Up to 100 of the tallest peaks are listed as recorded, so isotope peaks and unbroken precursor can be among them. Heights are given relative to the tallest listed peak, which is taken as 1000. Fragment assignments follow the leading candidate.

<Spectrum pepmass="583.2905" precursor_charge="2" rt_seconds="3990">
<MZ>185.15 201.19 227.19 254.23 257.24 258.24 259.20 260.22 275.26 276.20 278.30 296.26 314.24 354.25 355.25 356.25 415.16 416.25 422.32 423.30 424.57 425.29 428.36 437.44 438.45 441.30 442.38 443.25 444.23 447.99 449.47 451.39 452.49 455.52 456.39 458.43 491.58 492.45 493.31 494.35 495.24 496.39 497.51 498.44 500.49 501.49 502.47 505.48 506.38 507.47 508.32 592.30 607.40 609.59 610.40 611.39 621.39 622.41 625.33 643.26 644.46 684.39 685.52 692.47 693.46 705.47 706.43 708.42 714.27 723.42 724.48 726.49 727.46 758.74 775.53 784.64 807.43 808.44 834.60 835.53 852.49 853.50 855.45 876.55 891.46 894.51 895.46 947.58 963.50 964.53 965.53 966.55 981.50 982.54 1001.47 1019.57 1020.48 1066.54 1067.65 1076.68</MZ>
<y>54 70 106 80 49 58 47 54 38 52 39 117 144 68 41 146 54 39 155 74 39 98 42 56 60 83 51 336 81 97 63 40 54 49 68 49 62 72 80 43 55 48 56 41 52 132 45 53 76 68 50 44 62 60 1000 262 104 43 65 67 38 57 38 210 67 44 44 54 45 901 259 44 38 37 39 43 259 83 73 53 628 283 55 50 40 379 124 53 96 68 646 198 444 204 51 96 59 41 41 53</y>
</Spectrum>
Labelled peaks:
| m/z | ion |
|---|---|
| 260.22 | y2+ +IK |
| 621.39 | y5+ +M(+15.99)DV |
| 692.47 | y6+ +A |
| 894.51 | y8+ +SD |
| 447.99 | y8++ |
| 965.53 | y9+ +A |
| 1066.54 | y10+ +T |
| 201.19 | b2+ +VT |
| 1019.57 | b10+ |
| 876.55 | y8-H2O+ |
| 947.58 | y9-H2O+ |
| 254.23 | b3-H2O+ |
| 1001.47 | b10-H2O+ |
| 807.43 | y7+ or b8+ |
| 622.41 | y5+ isotope |
| 693.46 | y6+ isotope |
| 895.46 | y8+ isotope |
| 966.55 | y9+ isotope |
| 1020.48 | b10+ isotope |
Peptide call: VTASDAM(+15.99)DVIK (high, 95%)
PTMs: oxidation on M7; Chemical formula: C48H84N12O19S; Precursor error: -2.7 ppm; Share of listed intensity explained: 23%; Cleavages seen: 7 of 10; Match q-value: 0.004; Source protein: Aldehyde dehydrogenase (B9G79_15495, A0A1Z3NBP2); Organism: Bdellovibrio bacteriovorus; Precursor neutral mass: 1164.566 Da; Order not shown by the fragments: S4-D5, M7-V9

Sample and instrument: Sample conditions: organism: Bdellovibrio bacteriovorus; material: cells; extract: sucrose gradient top fraction (soluble cytosolic proteins); method: LTQ Orbitrap Velos, CID, 120 min stepped gradient. Protease: trypsin. Precursors were fragmented using CID. Fragment m/z values are accurate only to about 0.5.